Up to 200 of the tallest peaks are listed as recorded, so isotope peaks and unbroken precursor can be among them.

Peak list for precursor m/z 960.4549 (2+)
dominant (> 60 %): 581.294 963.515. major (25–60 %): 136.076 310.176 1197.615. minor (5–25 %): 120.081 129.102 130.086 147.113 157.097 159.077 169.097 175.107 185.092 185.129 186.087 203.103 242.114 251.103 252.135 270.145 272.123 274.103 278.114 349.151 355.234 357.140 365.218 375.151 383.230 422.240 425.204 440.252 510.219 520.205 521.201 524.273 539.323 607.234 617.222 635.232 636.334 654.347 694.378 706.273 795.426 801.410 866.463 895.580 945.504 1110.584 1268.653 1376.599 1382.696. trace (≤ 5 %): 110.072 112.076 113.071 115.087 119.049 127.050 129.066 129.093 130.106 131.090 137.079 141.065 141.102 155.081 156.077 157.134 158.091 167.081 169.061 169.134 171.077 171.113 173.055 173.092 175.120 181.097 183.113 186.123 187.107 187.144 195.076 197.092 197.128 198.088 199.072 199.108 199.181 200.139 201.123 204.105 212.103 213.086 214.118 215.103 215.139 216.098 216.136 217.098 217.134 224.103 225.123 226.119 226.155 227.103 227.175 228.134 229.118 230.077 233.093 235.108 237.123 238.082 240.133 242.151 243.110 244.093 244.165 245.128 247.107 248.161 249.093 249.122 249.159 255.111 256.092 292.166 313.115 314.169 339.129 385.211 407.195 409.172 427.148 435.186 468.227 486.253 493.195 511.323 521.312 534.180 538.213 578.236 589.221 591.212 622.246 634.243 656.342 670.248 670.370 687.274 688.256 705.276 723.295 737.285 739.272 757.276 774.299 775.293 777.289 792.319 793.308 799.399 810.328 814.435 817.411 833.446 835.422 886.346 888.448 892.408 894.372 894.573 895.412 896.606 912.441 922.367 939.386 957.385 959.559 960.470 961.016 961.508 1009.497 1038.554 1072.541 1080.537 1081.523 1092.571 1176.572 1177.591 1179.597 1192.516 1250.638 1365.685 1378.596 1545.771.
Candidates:
1) TTGDYNASFPATIGVDYK (confidence 0.99)
Formula: C86H126N20O30 | Calculated mass: 1918.8949 Da | Mass error: +0.2 ppm | Share of listed intensity explained: 71% | Cleavages seen: 15 of 17 | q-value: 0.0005 | Precursor neutral mass: 1918.895 Da
Ions assigned: immonium F 120.08, y1-H2O 129.10, y1-NH3 130.09, y1-H2O isotope 130.11, y1-NH3 isotope 131.09, immonium Y 136.08, immonium Y isotope 137.08, internal-TG-H2O 141.07, internal-PA-CO 141.10, y1 147.11, internal-AT-H2O 155.08, internal-GV 157.10, internal-NA-CO 158.09, internal-TG 159.08, internal-PA 169.10, internal-IG 171.11, internal-GD 173.06, internal-AT 173.09, a2 175.11, b2-H2O 185.09, internal-NA 186.09, internal-VD-CO 187.11, internal-TI-CO 187.14, internal-TI-H2O 197.13, b2 203.10, b2 isotope 204.11, internal-VD 215.10, internal-TI 215.14, internal-SF-H2O 217.10, internal-FP-CO 217.13, internal-SF 235.11, b3-H2O 242.11, internal-FP 245.13, internal-PAT-H2O 252.14, internal-TGD-H2O 256.09, internal-PAT 270.15, internal-GVD 272.12, internal-TGD 274.10, internal-YN 278.11, y2-H2O 292.17, y2 310.18, internal-YNA 349.15, b4-H2O 357.14, b4 375.15, internal-PATI 383.23, internal-IGVD 385.21, y3-H2O 407.20, y3 425.20, internal-GVDY 435.19, internal-PATIG 440.25, a5 510.22, b5-H2O 520.21, y4 524.27, b5 538.21, internal-PATIGV 539.32, y5 581.29, b6-H2O 634.24, b6-NH3 635.23, y6 694.38, b7-NH3 706.27, b7 723.30, b8-H2O 792.32, b8-NH3 793.31, y7 795.43, b8 810.33, y8 866.46, b9-H2O 939.39, y9-H2O 945.50, y9 963.52, y10-H2O 1092.57, y10 1110.58, y11-H2O 1179.60, y11 1197.62, y12-H2O 1250.64, y12 1268.65, y13 1382.70, y14 1545.77

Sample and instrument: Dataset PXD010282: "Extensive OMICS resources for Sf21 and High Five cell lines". The study's record names Spodoptera frugiperda and Trichoplusia ni. Recorded for this sample: strain: Sf21; material: cells; extract: tryptic peptides, high pH reversed-phase prefractionated; method: MaxQuant Andromeda peak list, HCD FTMS. Protease used: trypsin. The peak lists were processed by MaxQuant, which moves fragments of known charge to their 1+ m/z.